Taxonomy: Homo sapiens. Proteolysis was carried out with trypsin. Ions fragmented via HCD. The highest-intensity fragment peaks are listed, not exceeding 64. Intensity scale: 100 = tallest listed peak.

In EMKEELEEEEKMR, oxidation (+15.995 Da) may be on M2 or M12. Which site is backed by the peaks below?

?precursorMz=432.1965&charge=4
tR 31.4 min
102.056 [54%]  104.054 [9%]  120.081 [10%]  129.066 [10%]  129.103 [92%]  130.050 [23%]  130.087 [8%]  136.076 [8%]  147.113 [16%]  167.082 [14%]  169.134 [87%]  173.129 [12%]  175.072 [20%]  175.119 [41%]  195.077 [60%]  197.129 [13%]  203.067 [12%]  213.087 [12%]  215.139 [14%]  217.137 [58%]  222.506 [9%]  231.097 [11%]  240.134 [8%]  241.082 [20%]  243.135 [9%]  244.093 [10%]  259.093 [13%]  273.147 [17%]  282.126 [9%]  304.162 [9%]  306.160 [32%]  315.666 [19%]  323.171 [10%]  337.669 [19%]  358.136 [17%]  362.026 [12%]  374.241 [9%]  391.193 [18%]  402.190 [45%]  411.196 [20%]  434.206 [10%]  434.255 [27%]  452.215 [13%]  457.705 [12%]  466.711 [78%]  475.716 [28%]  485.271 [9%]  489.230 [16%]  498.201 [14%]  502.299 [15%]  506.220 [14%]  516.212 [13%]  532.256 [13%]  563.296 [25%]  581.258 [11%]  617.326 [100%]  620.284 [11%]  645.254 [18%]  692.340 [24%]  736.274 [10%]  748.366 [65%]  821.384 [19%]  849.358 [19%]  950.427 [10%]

The position is M2, as in EM[Oxidation]KEELEEEEKMR. Supporting ion data: y2+ at 306.160, y3+ at 434.255 and y7++ at 475.716. Fit: M2, not M12.

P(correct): 0.99
Interpreted peaks: 175.119: y1+, 306.160: y2+, 434.255: y3+, 563.296: y4+, 692.340: y5+, 821.384: y6+, 411.196: y6++, 950.427: y7+, 475.716: y7++, 532.256: y8++, 273.147: y4-H2O++, 337.669: y5-H2O++, 402.190: y6-H2O++, 466.711: y7-H2O++, 213.087: b2-CH4SO+, 516.212: b4-H2O+, 645.254: b5-H2O+, 102.056: a1+, 104.054: imm M